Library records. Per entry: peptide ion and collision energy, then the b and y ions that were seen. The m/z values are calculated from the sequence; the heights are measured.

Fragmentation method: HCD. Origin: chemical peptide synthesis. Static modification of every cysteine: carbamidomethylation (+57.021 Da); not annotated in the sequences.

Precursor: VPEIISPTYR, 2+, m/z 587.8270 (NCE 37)
1. 175.119 <137> y1+
2. 197.128 <198> b2+
3. 312.161 <3> y5++
4. 326.171 <250> b3+
5. 338.182 <23> y2+
6. 439.255 <65> b4+
7. 536.283 <321> y4+
8. 538.293 <94> y9++
9. 552.339 <4> b5+
10. 623.315 <846> y5+
11. 736.399 <1000> y6+
12. 849.483 <827> y7+
13. 978.525 <644> y8+
14. 1075.578 <141> y9+

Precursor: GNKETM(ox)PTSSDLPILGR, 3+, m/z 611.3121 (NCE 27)
1. 172.072 <17> b2+
2. 175.119 <18> y1+
3. 232.140 <56> y2+
4. 278.184 <337> y5++
5. 300.167 <10> b3+
6. 334.726 <31> y6++
7. 339.150 <19> b6++
8. 345.224 <103> y3+
9. 387.676 <8> b7++
10. 438.200 <75> b8++
11. 458.309 <78> y4+
12. 479.272 <5> y9++
13. 481.716 <26> b9++
14. 525.232 <4> b10++
15. 530.257 <37> b5+
16. 555.361 <1000> y5+
17. 578.322 <142> y11++
18. 582.745 <40> b11++
19. 639.288 <46> b12++
20. 651.840 <12> y12++
21. 668.445 <130> y6+
22. 677.292 <231> b6+
23. 687.814 <11> b13++
24. 702.364 <4> y13++
25. 744.356 <6> b14++
26. 774.345 <4> b7+
27. 783.472 <104> y7+
28. 830.932 <16> y15++
29. 870.504 <130> y8+
30. 875.393 <25> b8+
31. 957.536 <259> y9+
32. 962.425 <12> b9+
33. 1049.457 <4> b10+
34. 1058.584 <26> y10+
35. 1155.637 <34> y11+
36. 1164.484 <95> b11+
37. 1277.568 <44> b12+

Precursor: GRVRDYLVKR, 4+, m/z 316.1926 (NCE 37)
1. 152.111 <1> y2++
2. 175.119 <220> y1+
3. 201.645 <3> y3++
4. 214.130 <19> b2+
5. 235.153 <66> b4++
6. 258.187 <2> y4++
7. 292.667 <1000> b5++
8. 303.214 <181> y2+
9. 313.198 <9> b3+
10. 350.214 <1> y8+++
11. 374.198 <82> b6++
12. 402.282 <81> y3+
13. 430.741 <8> b7++
14. 469.299 <3> b4+
15. 475.283 <1> y7++
16. 515.366 <10> y4+
17. 584.326 <4> b5+
18. 678.430 <1> y5+
19. 747.390 <7> b6+

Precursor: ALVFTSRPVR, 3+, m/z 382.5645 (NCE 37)
1. 175.119 <822> y1+
2. 185.128 <486> b2+
3. 264.174 <37> y4++
4. 274.187 <34> y2+
5. 284.197 <11> b3+
6. 307.690 <102> y5++
7. 358.214 <271> y6++
8. 371.240 <560> y3+
9. 431.748 <915> y7++
10. 481.283 <1000> y8++
11. 527.341 <9> y4+
12. 537.825 <89> y9++
13. 614.373 <38> y5+
14. 715.421 <82> y6+
15. 862.489 <40> y7+

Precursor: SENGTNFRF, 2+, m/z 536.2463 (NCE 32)
1. 166.086 <66> y1+
2. 217.082 <492> b2+
3. 292.153 <5> y4++
4. 322.187 <115> y2+
5. 331.125 <29> b3+
6. 342.677 <3> y5++
7. 371.188 <7> y6++
8. 388.146 <21> b4+
9. 428.209 <9> y7++
10. 469.256 <165> y3+
11. 583.299 <307> y4+
12. 684.346 <181> y5+
13. 741.368 <509> y6+
14. 855.411 <1000> y7+
15. 906.406 <6> b8+
16. 984.453 <15> y8+

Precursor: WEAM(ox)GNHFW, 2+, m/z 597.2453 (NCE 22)
1. 205.097 <600> y1+
2. 316.129 <573> b2+
3. 352.166 <97> y2+
4. 387.166 <101> b3+
5. 421.666 <26> b7++
6. 439.684 <64> y7++
7. 495.200 <185> b8++
8. 534.202 <57> b4+
9. 660.289 <156> y5+
10. 807.324 <128> y6+
11. 842.325 <87> b7+
12. 878.361 <1000> y7+
13. 989.393 <91> b8+
14. 1007.404 <208> y8+

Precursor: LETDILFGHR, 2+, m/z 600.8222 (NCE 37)
1. 175.119 <555> y1+
2. 243.134 <785> b2+
3. 312.178 <89> y2+
4. 315.180 <28> y5++
5. 344.182 <64> b3+
6. 369.199 <409> y3+
7. 371.722 <39> y6++
8. 429.235 <19> y7++
9. 459.209 <163> b4+
10. 479.759 <17> y8++
11. 516.268 <836> y4+
12. 572.293 <41> b5+
13. 629.352 <1000> y5+
14. 742.436 <644> y6+
15. 857.463 <412> y7+
16. 958.510 <986> y8+
17. 1087.553 <262> y9+